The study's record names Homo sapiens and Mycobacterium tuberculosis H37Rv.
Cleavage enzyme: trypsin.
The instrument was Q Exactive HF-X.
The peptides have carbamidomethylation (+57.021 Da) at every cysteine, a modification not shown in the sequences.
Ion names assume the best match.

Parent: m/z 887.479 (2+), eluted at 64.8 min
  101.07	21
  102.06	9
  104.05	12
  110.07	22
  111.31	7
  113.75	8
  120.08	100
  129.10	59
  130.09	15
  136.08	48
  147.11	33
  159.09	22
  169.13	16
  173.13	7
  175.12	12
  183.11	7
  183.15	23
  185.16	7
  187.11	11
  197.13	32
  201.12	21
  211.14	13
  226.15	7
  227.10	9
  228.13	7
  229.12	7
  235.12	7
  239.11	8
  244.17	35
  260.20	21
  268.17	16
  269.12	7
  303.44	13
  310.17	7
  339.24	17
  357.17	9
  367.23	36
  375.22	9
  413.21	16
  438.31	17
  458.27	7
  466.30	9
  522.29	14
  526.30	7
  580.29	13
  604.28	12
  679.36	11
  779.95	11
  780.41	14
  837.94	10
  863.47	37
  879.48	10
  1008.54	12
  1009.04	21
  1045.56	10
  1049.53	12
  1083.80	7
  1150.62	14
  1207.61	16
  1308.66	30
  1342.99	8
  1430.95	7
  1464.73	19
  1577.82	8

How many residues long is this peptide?
Peptide length = 17 residues.

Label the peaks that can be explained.
| m/z | ion |
|---|---|
| 102.06 | immonium E |
| 104.05 | immonium M |
| 120.08 | immonium F |
| 129.10 | y1-H2O |
| 130.09 | y1-NH3 |
| 147.11 | y1 |
| 169.13 | a2 |
| 173.13 | VT-CO internal |
| 183.11 | VT-H2O internal |
| 183.15 | PI-CO internal |
| 197.13 | b2 |
| 201.12 | VT internal |
| 211.14 | PI internal |
| 227.10 | EP internal |
| 229.12 | DL internal |
| 260.20 | y2 |
| 268.17 | PIG internal |
| 339.24 | a4 |
| 367.23 | b4 |
| 375.22 | y3 |
| 438.31 | a5 |
| 466.30 | b5 |
| 522.29 | y4 |
| 604.28 | PLMFD internal |
| 780.41 | y15-H2O^2+ |
| 837.94 | y16^2+ |
| 863.47 | y7 |
| 1008.54 | b11 |
| 1049.53 | y9 |
| 1207.61 | y11 |
| 1308.66 | y12 |
| 1464.73 | y14 |
| 1577.82 | y15 |

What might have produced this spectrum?
VPIGVTGTGEPLMFDLK
Match probability: 99%

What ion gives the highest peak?
That's immonium F at m/z 120.08, in other words the immonium ion of phenylalanine.

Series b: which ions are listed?
b2, b4, b5 and b11.